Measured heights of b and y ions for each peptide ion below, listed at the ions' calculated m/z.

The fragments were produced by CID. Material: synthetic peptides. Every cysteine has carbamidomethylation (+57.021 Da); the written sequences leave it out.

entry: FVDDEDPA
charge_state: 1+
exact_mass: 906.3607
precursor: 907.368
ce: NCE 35
MZ: [362.17,477.20,606.24,661.23,721.27,760.30,818.32]
relInt: [0.020,0.030,0.090,0.030,1.000,0.020,0.030]
ann: ["b3","b4","b5","y6","b6","y7","b7"]

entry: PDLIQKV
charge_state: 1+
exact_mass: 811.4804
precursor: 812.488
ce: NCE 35
MZ: [246.18,326.17,374.24,439.26,487.32,567.31,600.41,695.41,715.43]
relInt: [0.020,0.310,0.150,0.270,0.080,0.790,0.790,1.000,0.040]
ann: ["y2","b3","y3","b4","y4","b5","y5","b6","y6"]

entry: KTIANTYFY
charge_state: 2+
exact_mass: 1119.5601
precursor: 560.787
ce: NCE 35
MZ: [182.08,329.15,343.23,396.72,414.27,470.25,492.21,528.31,593.26,629.36,707.30,778.34,792.43,891.42,939.49]
relInt: [0.290,0.410,0.030,0.030,0.070,0.120,0.040,0.080,0.090,0.070,0.040,0.050,0.570,0.010,1.000]
ann: ["y1","y2","b3","b7²⁺","b4","b8²⁺","y3","b5","y4","b6","y5","y6","b7","y7","b8"]

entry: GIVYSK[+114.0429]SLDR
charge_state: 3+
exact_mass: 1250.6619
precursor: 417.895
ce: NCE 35
MZ: [171.11,175.12,245.63,270.18,290.15,366.70,381.71,403.23,410.22,425.23,433.24,481.77,490.26,491.75,520.28,541.29]
relInt: [0.120,0.020,0.020,0.060,0.050,0.030,0.090,0.090,0.060,0.020,0.020,0.020,0.090,0.270,0.020,1.000]
ann: ["b2","y1","y4²⁺","b3","y2","y5²⁺","b6²⁺","y3","y6²⁺","b7²⁺","b4","b8²⁺","y4","y7²⁺","b5","y8²⁺"]

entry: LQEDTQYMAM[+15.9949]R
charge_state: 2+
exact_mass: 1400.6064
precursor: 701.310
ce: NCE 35
MZ: [242.15,322.15,371.19,393.19,486.22,524.23,580.74,587.27,644.77,687.30,715.33,815.35,878.39,916.40,1009.43,1031.43,1080.47,1160.47,1227.50]
relInt: [0.180,0.070,0.090,0.240,0.090,0.340,0.020,0.070,0.140,0.460,0.080,0.220,0.130,0.260,0.130,0.340,0.050,1.000,0.060]
ann: ["b2","y2","b3","y3","b4","y4","y9²⁺","b5","y10²⁺","y5","b6","y6","b7","y7","b8","y8","b9","y9","b10"]

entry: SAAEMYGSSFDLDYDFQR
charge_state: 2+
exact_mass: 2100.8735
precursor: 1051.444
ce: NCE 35
MZ: [303.18,359.16,450.25,490.20,565.27,609.77,653.26,696.81,710.28,725.32,728.34,797.31,806.85,843.36,872.37,884.35,936.89,956.45,972.41,1007.93,1031.41,1071.47,1146.44,1218.54,1259.52,1305.57,1374.55,1392.61,1449.63,1537.62,1612.69,1652.64,1743.73,1799.71,1927.77]
relInt: [0.010,0.020,0.210,0.100,0.550,0.030,0.170,0.020,0.100,0.020,0.550,0.170,0.100,0.820,0.270,0.170,0.110,0.360,0.130,0.080,0.130,0.620,0.200,0.620,0.270,0.500,0.370,0.360,1.000,0.280,0.490,0.160,0.100,0.020,0.150]
ann: ["y2","b4","y3","b5","y4","y9²⁺","b6","y11²⁺","b7","y12²⁺","y5","b8","y13²⁺","y6","y14²⁺","b9","y15²⁺","y7","y16²⁺","y17²⁺","b10","y8","b11","y9","b12","y10","b13","y11","y12","b14","y13","b15","y14","b16","b17"]

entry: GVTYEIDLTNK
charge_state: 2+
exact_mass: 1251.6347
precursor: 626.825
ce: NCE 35
MZ: [258.14,261.16,295.66,352.20,362.20,416.72,421.21,475.29,498.26,548.78,550.25,590.31,598.31,663.33,703.40,778.36,832.44,891.45,992.49,995.50,1096.55,1106.54]
relInt: [0.132,0.170,0.038,0.038,0.283,0.019,0.057,0.208,0.113,1.000,0.321,0.547,0.151,0.340,0.585,0.151,0.509,0.264,0.189,0.453,0.283,0.057]
ann: ["b3","y2","y5²⁺","y6²⁺","y3","y7²⁺","b4","y4","y8²⁺","y9²⁺","b5","y5","y10²⁺","b6","y6","b7","y7","b8","b9","y8","y9","b10"]

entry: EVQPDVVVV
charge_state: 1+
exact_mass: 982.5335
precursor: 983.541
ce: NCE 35
MZ: [357.18,569.26,627.37,668.33,755.43,767.39,866.46]
relInt: [0.020,0.010,0.370,0.320,0.140,0.950,1.000]
ann: ["b3","b5","y6","b6","y7","b7","b8"]

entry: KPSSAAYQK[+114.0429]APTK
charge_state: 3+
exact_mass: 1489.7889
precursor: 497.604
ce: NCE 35
MZ: [147.11,157.10,200.61,226.15,236.13,248.16,271.65,329.70,345.21,353.18,393.73,400.22,416.25,417.21,471.26,475.26,510.78,538.28,542.29,546.30,573.80,589.81,622.33,633.33,658.39,672.85,681.85,705.36,786.45,833.42,949.51]
relInt: [0.020,0.020,0.040,0.070,0.010,0.040,0.070,0.160,0.690,0.150,0.130,0.090,0.990,0.380,0.250,0.670,0.020,0.590,0.760,0.090,0.680,0.070,0.100,0.080,1.000,0.260,0.740,0.390,0.200,0.220,0.020]
ann: ["y1","b3²⁺","b4²⁺","b2","b5²⁺","y2","b6²⁺","y5²⁺","y3","b7²⁺","y6²⁺","b4","y4","b8²⁺","b5","y7²⁺","y8²⁺","b9²⁺","b6","y9²⁺","b10²⁺","y10²⁺","b11²⁺","y11²⁺","y5","b12²⁺","y12²⁺","b7","y6","b8","y7"]

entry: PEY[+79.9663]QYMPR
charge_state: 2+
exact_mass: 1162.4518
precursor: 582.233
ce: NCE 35
MZ: [175.12,227.10,272.17,347.67,403.21,469.19,470.13,533.71,566.28,598.19,694.33,761.25,892.29,937.36,989.35,1066.41]
relInt: [0.070,0.200,0.810,0.040,0.360,0.050,0.410,0.130,0.360,0.180,0.270,0.220,0.370,1.000,0.060,0.240]
ann: ["y1","b2","y2","y5²⁺","y3","y6²⁺","b3","y7²⁺","y4","b4","y5","b5","b6","y6","b7","y7"]

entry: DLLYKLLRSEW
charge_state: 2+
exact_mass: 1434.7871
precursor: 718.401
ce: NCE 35
MZ: [229.12,317.18,334.14,342.20,345.68,402.22,421.17,430.27,466.27,505.27,508.32,547.80,551.83,577.27,604.35,616.36,633.36,660.89,690.36,746.44,803.44,859.53,931.54,1015.63,1094.60,1102.66,1207.68,1231.70]
relInt: [0.180,0.010,0.030,0.380,0.030,0.020,0.040,0.020,0.090,0.140,0.170,0.410,0.040,0.510,0.530,0.600,0.090,1.000,0.830,0.220,0.920,0.220,0.630,0.250,0.440,0.070,0.060,0.090]
ann: ["b2","b5²⁺","y2","b3","y5²⁺","y6²⁺","y3","b7²⁺","y7²⁺","b4","b8²⁺","y8²⁺","b9²⁺","y4","y9²⁺","b10²⁺","b5","y10²⁺","y5","b6","y6","b7","y7","b8","y8","b9","y9","b10"]

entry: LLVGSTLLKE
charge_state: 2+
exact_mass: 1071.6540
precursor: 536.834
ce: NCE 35
MZ: [227.18,276.16,326.24,345.71,383.27,389.24,423.75,463.31,470.30,480.29,502.32,571.34,603.37,684.43,690.40,747.42,797.51,846.49,925.61,959.58]
relInt: [0.400,0.250,0.140,0.020,0.030,0.070,0.210,0.240,0.090,0.050,0.050,0.030,0.050,0.080,0.070,0.440,0.330,1.000,0.230,0.030]
ann: ["b2","y2","b3","y6²⁺","b4","y3","y8²⁺","b9²⁺","b5","y9²⁺","y4","b6","y5","b7","y6","y7","b8","y8","b9","y9"]